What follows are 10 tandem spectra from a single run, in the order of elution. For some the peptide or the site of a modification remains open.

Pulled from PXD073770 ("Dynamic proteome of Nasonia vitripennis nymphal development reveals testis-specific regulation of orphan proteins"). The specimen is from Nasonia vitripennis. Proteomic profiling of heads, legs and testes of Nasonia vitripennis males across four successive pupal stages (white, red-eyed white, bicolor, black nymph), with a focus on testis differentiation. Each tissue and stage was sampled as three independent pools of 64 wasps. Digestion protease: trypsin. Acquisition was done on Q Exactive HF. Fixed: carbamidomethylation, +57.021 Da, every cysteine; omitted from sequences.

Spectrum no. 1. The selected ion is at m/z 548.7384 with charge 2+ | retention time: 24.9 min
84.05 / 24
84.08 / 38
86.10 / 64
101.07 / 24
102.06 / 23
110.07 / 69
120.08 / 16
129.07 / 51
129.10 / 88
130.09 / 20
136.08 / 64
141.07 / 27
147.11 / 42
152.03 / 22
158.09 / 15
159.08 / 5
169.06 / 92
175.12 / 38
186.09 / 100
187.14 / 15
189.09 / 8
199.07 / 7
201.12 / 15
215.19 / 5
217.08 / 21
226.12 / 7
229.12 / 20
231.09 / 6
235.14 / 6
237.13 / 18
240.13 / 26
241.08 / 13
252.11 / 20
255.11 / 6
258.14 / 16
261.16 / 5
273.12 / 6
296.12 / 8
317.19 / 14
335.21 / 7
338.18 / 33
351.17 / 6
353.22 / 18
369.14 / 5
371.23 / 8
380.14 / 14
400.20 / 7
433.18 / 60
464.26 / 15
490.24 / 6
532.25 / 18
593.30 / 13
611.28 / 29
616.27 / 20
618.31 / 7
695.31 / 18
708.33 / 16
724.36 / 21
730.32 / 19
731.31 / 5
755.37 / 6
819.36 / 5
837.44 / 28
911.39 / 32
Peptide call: GQSEYVHNY
Conf.: very high, 99%
Not ruled out: none
Modified residues: none; Elemental formula: C48H65N13O17; From protein: Uncharacterized protein (A0A7M7G0T6); Protein's organism: Nasonia vitripennis; Observed mass: 1095.462 Da
Annotated peaks:
imm(E-H2O)	84.05
imm(Q)	101.07
imm(E)	102.06
imm(H)	110.07
imm(Y)	136.08
a2	158.09
b2-NH3	169.06
b2	186.09
b3-H2O	255.11
b3	273.12
y2	296.12
VHN internal	351.17
SEY internal	380.14
YVH internal	400.20
y3	433.18
y4	532.25
y5	695.31
y7	911.39

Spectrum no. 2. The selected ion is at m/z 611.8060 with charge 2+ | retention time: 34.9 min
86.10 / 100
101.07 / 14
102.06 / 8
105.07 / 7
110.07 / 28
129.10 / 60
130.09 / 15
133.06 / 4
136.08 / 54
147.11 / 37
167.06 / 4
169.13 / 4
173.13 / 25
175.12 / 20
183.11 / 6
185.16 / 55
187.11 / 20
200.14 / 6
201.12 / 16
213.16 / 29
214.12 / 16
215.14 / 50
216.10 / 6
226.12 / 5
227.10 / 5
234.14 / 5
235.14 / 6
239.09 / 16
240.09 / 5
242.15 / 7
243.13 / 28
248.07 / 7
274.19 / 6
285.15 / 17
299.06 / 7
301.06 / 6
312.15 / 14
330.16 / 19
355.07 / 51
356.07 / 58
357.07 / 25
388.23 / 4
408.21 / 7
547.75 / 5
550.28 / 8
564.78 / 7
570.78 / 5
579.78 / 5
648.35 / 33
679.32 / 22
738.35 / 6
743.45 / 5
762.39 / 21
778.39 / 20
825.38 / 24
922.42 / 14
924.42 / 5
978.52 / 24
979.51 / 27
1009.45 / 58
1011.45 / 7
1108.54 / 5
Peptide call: LVSCNPYNVR as its M+1 isotope
Conf.: very high, 99%
Not ruled out: none
Modified residues: only the fixed ones; Elemental formula: C52H84N16O16S; Observed mass: 1221.597 Da (M+1 peak)
Annotated peaks:
imm(L/I)	86.10
imm(Y)	136.08
y1	175.12
a2	185.16
b2	213.16
y2	274.19
y3	388.23
y5	648.35
y6	762.39
y7	922.42
y8	1009.45
y9	1108.54

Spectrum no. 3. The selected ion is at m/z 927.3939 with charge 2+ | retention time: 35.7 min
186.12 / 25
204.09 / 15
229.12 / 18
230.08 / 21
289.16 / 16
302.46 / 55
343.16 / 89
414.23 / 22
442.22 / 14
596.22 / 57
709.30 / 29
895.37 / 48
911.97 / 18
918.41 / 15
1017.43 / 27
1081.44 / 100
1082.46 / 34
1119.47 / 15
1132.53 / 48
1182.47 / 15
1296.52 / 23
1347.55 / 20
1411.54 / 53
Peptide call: LDNVDNTGEGEICM(+15.99)GGR as its M+1 isotope
Conf.: very high, 99%
Not ruled out: none
Modified residues: oxidation on M14; Elemental formula: C71H117N23O31S2; From protein: long-chain-fatty-acid--CoA ligase (100122465, A0A7M7H974); Protein's organism: Nasonia vitripennis; Observed mass: 1852.773 Da (M+1 peak)
Annotated peaks:
b2	229.12
DN internal	230.08
y3	289.16
b3	343.16
a4	414.23
b4	442.22
y5	596.22
y6	709.30
y8	895.37
y10-CH4SO	1017.43
y10	1081.44
y11	1182.47
y12	1296.52
y13-CH4SO	1347.55
y13	1411.54

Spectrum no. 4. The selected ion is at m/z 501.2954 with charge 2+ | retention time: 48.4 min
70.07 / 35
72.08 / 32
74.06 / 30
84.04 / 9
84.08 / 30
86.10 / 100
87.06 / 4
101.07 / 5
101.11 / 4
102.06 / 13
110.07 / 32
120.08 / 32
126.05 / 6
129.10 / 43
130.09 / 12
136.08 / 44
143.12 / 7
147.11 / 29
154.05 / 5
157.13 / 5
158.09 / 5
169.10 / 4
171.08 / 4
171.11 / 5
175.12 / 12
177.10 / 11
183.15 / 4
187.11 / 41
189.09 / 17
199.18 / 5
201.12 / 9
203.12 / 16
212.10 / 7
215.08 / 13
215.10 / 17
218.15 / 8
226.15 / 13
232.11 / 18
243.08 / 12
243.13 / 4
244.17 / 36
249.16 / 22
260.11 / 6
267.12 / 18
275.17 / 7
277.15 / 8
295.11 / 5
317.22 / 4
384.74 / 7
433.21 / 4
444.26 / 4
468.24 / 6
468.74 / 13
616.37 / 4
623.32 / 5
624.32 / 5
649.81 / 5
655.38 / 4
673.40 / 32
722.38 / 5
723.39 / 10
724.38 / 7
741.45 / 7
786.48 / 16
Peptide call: DVIGTQIVR as its M+1 isotope
Conf.: moderate, 75%
Not ruled out: SLQGEIRAK (very low, 5%)
More than one peptide fits the precursor and some of the fragments.
Observed mass: 1000.576 Da (M+1 peak)
Annotated peaks under the best match:
imm(V)	72.08
imm(T)	74.06
imm(Q-NH3)	84.04
imm(L/I)	86.10
imm(Q)	101.07
y1	175.12
a2	187.11
b2	215.10
y7-H2O(2+)	384.74
b5-H2O	468.24
y6-H2O	655.38
y6	673.40
y7	786.48

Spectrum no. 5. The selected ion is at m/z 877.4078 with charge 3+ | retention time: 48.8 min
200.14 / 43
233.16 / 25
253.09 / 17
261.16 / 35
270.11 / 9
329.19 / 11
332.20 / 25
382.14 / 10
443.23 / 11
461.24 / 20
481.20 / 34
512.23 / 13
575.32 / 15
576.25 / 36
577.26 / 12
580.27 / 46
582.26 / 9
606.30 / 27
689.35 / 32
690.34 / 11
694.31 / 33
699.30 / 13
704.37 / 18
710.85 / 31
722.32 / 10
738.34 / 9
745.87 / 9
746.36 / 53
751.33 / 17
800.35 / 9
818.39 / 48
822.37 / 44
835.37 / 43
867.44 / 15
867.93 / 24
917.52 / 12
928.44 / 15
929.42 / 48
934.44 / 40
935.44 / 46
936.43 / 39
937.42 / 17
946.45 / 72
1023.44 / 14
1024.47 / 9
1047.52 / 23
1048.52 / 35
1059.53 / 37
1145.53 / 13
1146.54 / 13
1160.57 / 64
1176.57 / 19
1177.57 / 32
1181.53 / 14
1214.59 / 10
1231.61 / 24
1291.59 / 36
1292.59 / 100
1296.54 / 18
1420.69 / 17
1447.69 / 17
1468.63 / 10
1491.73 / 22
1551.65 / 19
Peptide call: HDEVVNGANSSADTATIQEIDENAK as its M+2 isotope
Conf.: very high, 99%
Not ruled out: none
Modified residues: none; Elemental formula: C106H170N32O46; From protein: Uncharacterized protein (100680151, A0A7M7GKQ9); Protein's organism: Nasonia vitripennis; Observed mass: 2629.202 Da (M+2 peak)
Annotated peaks:
y2-H2O	200.14
b2	253.09
y3	332.20
b3	382.14
y4	461.24
b4	481.20
b10(2+)	512.23
b5	580.27
b12-H2O(2+)	582.26
y6	689.35
b6	694.31
b14(2+)	699.30
b7	751.33
y7	818.39
b8	822.37
y8-H2O	928.44
y8-NH3	929.42
y8	946.45
b10	1023.44
y9	1059.53
y10	1160.57
b12	1181.53
y11-NH3	1214.59
y11	1231.61
b13	1296.54
y13	1447.69
b15	1468.63
b16-H2O	1551.65

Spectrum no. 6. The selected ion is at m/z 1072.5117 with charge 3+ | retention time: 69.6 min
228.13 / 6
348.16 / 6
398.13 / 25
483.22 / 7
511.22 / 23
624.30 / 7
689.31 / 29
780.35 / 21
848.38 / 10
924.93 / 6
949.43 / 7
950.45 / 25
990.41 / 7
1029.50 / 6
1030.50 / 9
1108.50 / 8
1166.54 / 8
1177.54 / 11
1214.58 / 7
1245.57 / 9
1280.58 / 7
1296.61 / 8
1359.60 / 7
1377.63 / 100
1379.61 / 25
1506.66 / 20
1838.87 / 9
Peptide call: YSM(+15.99)IIEDGTVKELNVEPDNTGLSCSLADK as its M+1 isotope
Conf.: high, 85%
Not ruled out: YSM(+15.99)IIEDGTVKELN(+0.98)VEPDNTGLSCSLADK (very low, 5%)
The 1 Da shift has two readings: isotope or deamidation.
Modified residues: oxidation on M3; Elemental formula: C135H220N34O52S2; From protein: Peroxiredoxin-5 (100115662, A0A7M7H9Y3); Protein's organism: Nasonia vitripennis; Observed mass: 3214.513 Da (M+1 peak)
Annotated peaks under the best match:
LN internal	228.13
SM(+15.99)I internal	348.16
b3	398.13
a4	483.22
b4	511.22
b5	624.30
y13(2+)	689.31
y7	780.35
y9	950.45
y12	1280.58
y13-H2O	1359.60
y13	1377.63
y14	1506.66

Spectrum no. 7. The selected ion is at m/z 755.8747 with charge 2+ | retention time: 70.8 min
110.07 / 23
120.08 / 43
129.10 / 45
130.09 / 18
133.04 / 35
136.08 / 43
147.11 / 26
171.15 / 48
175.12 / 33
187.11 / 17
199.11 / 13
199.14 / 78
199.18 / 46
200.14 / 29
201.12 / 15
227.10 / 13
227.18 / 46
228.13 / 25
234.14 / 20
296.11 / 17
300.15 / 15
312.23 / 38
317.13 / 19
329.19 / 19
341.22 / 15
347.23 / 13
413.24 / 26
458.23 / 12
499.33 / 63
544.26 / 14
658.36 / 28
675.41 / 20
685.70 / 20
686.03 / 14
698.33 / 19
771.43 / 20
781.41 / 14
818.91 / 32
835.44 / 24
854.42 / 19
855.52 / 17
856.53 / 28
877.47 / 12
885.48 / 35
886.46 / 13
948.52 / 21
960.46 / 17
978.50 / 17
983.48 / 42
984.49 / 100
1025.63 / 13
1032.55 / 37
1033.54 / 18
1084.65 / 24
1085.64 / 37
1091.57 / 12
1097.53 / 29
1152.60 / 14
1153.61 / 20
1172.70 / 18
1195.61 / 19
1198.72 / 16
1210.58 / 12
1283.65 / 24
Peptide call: DNQGFLCGASIISK as its M+1 isotope
Conf.: high, 90%
Not ruled out: none
Modified residues: only the fixed ones; Elemental formula: C64H104N18O22S; From protein: Peptidase S1 domain-containing protein (100123176, A0A7M6UP97); Protein's organism: Nasonia vitripennis; Observed mass: 1509.735 Da (M+1 peak)
Annotated peaks:
imm(F)	120.08
y1-H2O	129.10
y1-NH3	130.09
imm(C(cam))	133.04
y1	147.11
y2	234.14
y3	347.23
y7	675.41
y8	835.44
y9	948.52
y11	1152.60
y11 13C	1153.61

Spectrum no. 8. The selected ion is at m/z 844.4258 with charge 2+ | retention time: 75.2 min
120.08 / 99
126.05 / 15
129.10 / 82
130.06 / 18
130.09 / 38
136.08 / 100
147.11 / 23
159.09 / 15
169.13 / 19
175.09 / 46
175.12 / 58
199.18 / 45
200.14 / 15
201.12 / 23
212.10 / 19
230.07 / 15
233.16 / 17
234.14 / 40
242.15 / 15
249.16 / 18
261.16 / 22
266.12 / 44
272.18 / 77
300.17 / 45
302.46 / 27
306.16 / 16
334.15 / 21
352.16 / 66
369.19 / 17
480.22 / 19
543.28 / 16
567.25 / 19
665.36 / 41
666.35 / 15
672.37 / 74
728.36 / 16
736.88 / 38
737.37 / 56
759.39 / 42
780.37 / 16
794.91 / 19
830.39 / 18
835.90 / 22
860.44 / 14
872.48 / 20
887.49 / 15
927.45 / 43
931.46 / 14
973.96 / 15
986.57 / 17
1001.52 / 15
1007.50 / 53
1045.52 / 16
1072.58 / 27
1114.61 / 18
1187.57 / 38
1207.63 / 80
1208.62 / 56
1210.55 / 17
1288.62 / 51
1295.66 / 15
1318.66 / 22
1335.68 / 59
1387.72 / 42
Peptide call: DVHQSINLDTFLER as its M+1 isotope
Conf.: very high, 99%
Not ruled out: none
Modified residues: none; Elemental formula: C73H115N21O25; From protein: Uncharacterized protein (A0A7M7QHU2); Protein's organism: Nasonia vitripennis; Observed mass: 1686.837 Da (M+1 peak)
Annotated peaks:
imm(F)	120.08
y1	175.12
b3-H2O	334.15
b3	352.16
b4	480.22
b5	567.25
y5	665.36
y12-NH3(2+)	728.36
y12(2+)	736.88
y12(2+) 13C	737.37
y8	1007.50
y10	1207.63
y11-NH3	1318.66
y11	1335.68

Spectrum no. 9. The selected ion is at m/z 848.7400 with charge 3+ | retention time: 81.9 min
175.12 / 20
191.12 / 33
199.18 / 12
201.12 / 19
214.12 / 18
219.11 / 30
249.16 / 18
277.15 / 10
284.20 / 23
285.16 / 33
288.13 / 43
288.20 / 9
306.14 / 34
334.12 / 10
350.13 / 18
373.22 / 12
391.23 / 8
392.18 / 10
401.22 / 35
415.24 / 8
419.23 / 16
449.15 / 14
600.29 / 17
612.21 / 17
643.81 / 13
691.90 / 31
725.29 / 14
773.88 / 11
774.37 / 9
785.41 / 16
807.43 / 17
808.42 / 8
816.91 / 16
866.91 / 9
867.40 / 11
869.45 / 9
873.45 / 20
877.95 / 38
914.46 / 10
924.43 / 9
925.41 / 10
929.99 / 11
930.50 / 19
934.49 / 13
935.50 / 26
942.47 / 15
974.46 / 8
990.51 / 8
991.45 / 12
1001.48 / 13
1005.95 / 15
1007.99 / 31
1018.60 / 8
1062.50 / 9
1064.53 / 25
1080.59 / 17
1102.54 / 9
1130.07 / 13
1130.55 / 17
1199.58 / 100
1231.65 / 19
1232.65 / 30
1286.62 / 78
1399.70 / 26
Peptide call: AFSIIYDWM(+15.99)ISPTSESCHLLR as its M+2 isotope
Conf.: high, 90%
Not ruled out: AFSIIYDW(+15.99)MISPTSESCHLLR as its M+2 isotope (very low, 10%)
The doubt is over which residue is modified.
Modified residues: oxidation on M9; Elemental formula: C114H172N28O34S2; Observed mass: 2543.198 Da (M+2 peak)
Annotated peaks under the best match:
y1	175.12
a2	191.12
SI internal	201.12
b2	219.11
IY-CO internal	249.16
IY internal	277.15
b3-H2O	288.13
y2	288.20
b3	306.14
WM(+15.99) internal	334.12
a4	391.23
IYD internal	392.18
b4-H2O	401.22
b4	419.23
DWM(+15.99) internal	449.15
y10(2+)	600.29
YDWM(+15.99) internal	612.21
y11(2+)	643.81
y6	785.41
y14(2+)	866.91
y14(2+) 13C	867.40
y7	914.46
y15(2+)	924.43
y8	1001.48
y16(2+)	1005.95
y17(2+)	1062.50
y9	1102.54
y10	1199.58
y11	1286.62
y12	1399.70

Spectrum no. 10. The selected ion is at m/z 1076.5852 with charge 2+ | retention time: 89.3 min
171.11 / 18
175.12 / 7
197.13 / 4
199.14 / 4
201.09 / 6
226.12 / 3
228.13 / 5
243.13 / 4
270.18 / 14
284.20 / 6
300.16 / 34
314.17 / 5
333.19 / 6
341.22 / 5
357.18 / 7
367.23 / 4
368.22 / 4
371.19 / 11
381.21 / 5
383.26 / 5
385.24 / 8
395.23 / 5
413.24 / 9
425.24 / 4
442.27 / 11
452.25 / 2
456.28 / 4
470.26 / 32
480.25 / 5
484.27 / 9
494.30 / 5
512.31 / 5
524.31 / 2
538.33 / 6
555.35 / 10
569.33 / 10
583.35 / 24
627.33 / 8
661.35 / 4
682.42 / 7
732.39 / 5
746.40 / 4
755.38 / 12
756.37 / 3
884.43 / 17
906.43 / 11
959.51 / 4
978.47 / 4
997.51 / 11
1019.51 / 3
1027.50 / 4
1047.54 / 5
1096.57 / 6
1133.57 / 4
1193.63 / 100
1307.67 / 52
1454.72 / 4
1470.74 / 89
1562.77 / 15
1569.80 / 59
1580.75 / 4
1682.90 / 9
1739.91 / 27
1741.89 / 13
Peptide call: VAEIGIVYNPVIEQFFSAR
Conf.: high, 90%
Not ruled out: none
Modified residues: none; Elemental formula: C101H154N24O28; From protein: Inositol-1-monophosphatase (100114763, A0A7M7GAG4); Protein's organism: Nasonia vitripennis; Observed mass: 2151.156 Da
Annotated peaks:
b2	171.11
y1	175.12
PV internal	197.13
AE internal	201.09
EI internal	243.13
GIV internal	270.18
IGI internal	284.20
b3	300.16
AEI internal	314.17
y3	333.19
IEQ internal	371.19
IGIV internal	383.26
a4	385.24
b4-H2O	395.23
b4	413.24
a5	442.27
b5-H2O	452.25
b5	470.26
y4	480.25
a6	555.35
b6	583.35
y5	627.33
b7	682.42
y6	755.38
y7	884.43
b9	959.51
y8	997.51
y9	1096.57
y10	1193.63
y11	1307.67
y12	1470.74
y13	1569.80
y14	1682.90
y15	1739.91